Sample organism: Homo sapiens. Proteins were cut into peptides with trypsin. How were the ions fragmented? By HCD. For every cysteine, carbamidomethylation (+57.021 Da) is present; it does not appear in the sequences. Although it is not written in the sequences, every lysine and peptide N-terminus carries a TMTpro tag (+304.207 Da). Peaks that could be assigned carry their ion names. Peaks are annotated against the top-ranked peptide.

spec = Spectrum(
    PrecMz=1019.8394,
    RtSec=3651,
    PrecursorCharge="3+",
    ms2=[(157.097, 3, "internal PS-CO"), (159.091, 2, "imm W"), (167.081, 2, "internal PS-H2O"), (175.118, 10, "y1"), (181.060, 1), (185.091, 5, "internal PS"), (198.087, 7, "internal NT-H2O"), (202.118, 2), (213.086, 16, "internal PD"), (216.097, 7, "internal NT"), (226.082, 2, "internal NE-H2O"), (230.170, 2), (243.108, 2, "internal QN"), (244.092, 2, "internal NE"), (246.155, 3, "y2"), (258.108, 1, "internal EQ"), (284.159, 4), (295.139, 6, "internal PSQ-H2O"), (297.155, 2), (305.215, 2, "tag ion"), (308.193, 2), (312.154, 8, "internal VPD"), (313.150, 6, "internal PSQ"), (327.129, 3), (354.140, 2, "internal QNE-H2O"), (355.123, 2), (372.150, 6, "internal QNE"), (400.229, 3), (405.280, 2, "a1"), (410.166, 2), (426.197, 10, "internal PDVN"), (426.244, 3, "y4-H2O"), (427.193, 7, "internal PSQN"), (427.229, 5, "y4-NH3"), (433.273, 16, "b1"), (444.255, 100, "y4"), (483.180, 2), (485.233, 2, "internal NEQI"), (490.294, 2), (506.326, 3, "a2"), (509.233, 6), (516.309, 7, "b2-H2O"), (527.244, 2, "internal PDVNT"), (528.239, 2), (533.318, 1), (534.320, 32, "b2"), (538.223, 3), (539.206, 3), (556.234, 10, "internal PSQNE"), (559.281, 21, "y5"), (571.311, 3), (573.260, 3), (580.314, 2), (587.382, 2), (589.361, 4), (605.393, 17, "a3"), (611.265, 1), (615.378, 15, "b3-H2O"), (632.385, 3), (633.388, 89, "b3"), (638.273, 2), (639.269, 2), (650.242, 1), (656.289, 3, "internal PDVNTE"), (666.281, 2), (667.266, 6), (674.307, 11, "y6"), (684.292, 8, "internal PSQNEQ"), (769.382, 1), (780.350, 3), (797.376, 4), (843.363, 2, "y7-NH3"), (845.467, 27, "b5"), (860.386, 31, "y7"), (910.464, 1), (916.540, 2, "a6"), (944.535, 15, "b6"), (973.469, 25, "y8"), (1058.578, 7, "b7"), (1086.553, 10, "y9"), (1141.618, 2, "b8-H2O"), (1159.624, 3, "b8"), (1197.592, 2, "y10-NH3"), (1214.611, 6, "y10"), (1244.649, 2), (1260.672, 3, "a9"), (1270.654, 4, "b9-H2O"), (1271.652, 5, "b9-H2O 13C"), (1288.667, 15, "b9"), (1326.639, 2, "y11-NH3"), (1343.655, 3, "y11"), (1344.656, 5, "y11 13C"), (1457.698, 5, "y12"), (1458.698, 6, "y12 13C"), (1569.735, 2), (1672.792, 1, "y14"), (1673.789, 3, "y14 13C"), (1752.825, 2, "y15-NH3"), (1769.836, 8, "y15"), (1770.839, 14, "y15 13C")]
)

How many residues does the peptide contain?
Peptide length = 24 residues.

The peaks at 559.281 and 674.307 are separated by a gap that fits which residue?
The gap is 115.026, which matches aspartate (D), residue mass 115.027.

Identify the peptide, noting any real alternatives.
QTVPDVNTEPSQNEQIIWDDPTAR - 0.99

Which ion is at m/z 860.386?
Ion: y7. m/z: 860.386. Corresponds to the last 7 residues (WDDPTAR), charge 1+.

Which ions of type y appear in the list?
y1, y2, y4, y5, y6, y7, y8, y9, y10, y11, y12, y14 and y15.